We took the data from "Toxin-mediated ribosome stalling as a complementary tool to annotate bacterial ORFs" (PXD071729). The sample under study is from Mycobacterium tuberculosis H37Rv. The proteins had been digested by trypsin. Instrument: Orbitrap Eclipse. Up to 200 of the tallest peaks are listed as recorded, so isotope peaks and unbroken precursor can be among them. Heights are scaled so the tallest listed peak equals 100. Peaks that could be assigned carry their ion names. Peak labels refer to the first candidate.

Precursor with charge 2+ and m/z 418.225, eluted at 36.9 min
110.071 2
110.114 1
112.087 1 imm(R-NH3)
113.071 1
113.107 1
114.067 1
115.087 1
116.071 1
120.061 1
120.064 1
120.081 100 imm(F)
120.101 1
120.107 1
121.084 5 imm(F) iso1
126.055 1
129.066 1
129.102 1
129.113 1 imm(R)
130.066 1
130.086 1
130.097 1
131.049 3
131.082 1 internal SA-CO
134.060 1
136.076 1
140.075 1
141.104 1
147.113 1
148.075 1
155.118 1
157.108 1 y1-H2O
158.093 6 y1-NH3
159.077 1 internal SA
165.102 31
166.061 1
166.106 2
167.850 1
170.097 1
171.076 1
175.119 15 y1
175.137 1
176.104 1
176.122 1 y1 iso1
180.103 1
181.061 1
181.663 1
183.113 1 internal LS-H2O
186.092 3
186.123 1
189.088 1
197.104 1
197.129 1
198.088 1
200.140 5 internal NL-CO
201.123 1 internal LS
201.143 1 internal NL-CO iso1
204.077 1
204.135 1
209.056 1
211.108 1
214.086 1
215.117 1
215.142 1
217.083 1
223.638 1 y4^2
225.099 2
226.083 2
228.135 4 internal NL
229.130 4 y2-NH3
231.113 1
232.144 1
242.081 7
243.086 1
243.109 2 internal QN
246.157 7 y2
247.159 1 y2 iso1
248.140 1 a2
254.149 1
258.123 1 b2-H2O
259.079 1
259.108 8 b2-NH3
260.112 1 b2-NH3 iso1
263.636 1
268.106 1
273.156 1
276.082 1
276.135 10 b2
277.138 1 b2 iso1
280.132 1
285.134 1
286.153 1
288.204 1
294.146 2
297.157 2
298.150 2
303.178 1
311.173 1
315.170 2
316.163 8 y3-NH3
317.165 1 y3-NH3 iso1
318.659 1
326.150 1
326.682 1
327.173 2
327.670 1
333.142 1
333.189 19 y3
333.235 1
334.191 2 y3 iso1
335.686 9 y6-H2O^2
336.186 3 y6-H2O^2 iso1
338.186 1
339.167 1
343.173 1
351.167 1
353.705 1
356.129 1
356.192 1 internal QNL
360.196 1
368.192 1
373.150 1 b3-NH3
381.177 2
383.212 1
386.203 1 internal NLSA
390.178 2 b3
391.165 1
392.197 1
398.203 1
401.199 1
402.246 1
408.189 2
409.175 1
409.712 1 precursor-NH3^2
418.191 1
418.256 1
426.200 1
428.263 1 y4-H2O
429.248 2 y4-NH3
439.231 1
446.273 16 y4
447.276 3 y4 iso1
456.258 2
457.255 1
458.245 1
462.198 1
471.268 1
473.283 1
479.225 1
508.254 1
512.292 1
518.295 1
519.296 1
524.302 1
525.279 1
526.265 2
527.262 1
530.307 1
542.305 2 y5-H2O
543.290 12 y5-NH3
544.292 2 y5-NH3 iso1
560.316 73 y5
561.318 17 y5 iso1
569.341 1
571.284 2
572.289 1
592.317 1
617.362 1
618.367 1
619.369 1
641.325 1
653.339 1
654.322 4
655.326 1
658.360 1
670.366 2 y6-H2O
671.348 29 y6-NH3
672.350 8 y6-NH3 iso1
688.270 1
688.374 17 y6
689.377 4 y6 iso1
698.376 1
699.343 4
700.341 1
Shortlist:
#1 FQNLSAR	0.99
Modifications: none; Formula: C36H58N12O11; Monoisotopic mass: 834.4348 Da; Share of listed intensity explained: 75%; Backbone bonds with an ion: 6 of 6; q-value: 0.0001; Protein match: L-gulono-1,4-lactone dehydrogenase (Rv1771, P9WIT3); Neutral mass: 834.435 Da; Order taken from the database: none